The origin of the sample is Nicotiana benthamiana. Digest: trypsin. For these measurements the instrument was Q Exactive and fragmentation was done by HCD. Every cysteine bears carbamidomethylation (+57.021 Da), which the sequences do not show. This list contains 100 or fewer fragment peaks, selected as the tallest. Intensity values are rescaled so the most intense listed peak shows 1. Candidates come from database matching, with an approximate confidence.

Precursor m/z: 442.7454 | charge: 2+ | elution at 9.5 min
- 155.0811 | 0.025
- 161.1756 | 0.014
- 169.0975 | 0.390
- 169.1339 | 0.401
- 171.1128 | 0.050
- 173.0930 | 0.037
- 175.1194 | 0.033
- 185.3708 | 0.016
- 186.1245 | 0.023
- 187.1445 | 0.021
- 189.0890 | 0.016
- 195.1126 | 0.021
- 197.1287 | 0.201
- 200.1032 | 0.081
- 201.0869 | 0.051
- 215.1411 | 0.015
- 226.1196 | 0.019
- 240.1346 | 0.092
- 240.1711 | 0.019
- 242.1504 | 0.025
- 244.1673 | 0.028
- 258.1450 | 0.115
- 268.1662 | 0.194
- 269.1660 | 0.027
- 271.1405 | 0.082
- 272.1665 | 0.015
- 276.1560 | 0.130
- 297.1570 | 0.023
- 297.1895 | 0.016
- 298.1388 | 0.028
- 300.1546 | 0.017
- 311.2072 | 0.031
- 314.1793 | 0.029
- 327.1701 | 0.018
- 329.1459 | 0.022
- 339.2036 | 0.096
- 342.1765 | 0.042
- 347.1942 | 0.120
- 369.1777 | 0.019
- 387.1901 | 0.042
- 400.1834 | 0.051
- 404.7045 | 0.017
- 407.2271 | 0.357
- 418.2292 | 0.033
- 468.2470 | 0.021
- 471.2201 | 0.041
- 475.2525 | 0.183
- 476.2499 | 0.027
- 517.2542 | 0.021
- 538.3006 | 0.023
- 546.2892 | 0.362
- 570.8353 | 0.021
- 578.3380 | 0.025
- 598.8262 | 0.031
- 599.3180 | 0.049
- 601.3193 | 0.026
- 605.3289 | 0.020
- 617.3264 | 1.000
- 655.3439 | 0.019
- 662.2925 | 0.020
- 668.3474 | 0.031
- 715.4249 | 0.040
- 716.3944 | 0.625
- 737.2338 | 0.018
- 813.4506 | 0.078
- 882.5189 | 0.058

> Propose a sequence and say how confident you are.
APVAAGAAEK, 0.99

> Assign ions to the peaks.
y2 at 276.1560, y3 at 347.1942, y4 at 418.2292, y5 at 475.2525, y6 at 546.2892, y7 at 617.3264, y8 at 716.3944, y9 at 813.4506, y9^2+ at 407.2271, b2 at 169.0975, b3 at 268.1662, b4 at 339.2036, b7 at 538.3006, y2-H2O at 258.1450, y7-H2O at 599.3180, a3 at 240.1711, a4 at 311.2072, int PV-CO at 169.1339, int VA at 171.1128, int AE-CO at 173.0930, int PV at 197.1287, int AAG at 200.1032, int AE at 201.0869, int VAA at 242.1504, int AAGA at 271.1405, int GAAE at 329.1459

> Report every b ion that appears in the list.
b2, b3, b4 and b7.

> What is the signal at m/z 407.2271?
m/z: 407.2271 | Ion: y9^2+ | Description: the last 9 residues (PVAAGAAEK), charge 2+

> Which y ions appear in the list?
y2, y3, y4, y5, y6, y7, y8 and y9.

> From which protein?
Histone H2B (H2b, A2IBL2), residues 19 to 28.